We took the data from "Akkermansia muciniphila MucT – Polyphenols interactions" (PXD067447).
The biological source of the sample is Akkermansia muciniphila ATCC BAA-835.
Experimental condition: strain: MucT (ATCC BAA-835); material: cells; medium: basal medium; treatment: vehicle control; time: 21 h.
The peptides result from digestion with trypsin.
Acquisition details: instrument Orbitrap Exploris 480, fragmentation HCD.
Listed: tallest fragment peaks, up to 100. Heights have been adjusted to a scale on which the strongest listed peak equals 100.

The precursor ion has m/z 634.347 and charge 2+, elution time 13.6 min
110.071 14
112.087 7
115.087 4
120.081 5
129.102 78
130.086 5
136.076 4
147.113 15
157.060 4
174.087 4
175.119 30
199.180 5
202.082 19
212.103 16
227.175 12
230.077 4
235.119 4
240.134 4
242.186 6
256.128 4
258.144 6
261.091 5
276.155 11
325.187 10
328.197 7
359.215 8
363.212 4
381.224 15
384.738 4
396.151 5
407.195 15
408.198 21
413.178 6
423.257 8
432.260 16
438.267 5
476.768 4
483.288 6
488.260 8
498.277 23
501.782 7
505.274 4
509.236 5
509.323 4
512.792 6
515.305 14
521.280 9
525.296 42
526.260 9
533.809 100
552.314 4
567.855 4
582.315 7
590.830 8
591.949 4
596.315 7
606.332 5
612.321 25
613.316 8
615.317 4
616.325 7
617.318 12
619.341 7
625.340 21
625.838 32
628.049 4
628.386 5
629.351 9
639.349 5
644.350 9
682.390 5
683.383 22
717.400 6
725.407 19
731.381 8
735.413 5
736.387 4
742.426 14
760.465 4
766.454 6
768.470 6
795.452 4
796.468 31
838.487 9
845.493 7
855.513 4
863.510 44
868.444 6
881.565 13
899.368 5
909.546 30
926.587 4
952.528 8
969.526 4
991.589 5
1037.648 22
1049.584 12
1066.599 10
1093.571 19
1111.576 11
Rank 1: SNPNLLNPSRR (very high)
PTMs: none
Calculated mass: 1266.6793 Da
Intensity explained: 45%
Bond coverage: 7 of 10
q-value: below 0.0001
Taxon: Akkermansia muciniphila
Neutral mass: 1266.679 Da
Labelled peaks:
immonium R-NH3: 112.087
a2: 174.087
y1: 175.119
int LL-CO: 199.180
b2: 202.082
int NP: 212.103
int LL: 227.175
int PNL: 325.187
y6-NH3++: 363.212
b4-NH3: 396.151
b4: 413.178
int PNLL: 438.267
y8-NH3++: 476.768
y4-NH3: 498.277
b5-NH3: 509.236
y4: 515.305
y9-NH3++: 525.296
b5: 526.260
y9++: 533.809
int PNLLN: 552.314
y10-NH3++: 582.315
y10++: 590.830
y5-NH3: 612.321
precursor-H2O++: 625.340
precursor-NH3++: 625.838
y5: 629.351
b6: 639.349
y6-NH3: 725.407
y6: 742.426
y7-NH3: 838.487
y7: 855.513
y8-NH3: 952.528
y9-NH3: 1049.584
y9: 1066.599
b10: 1093.571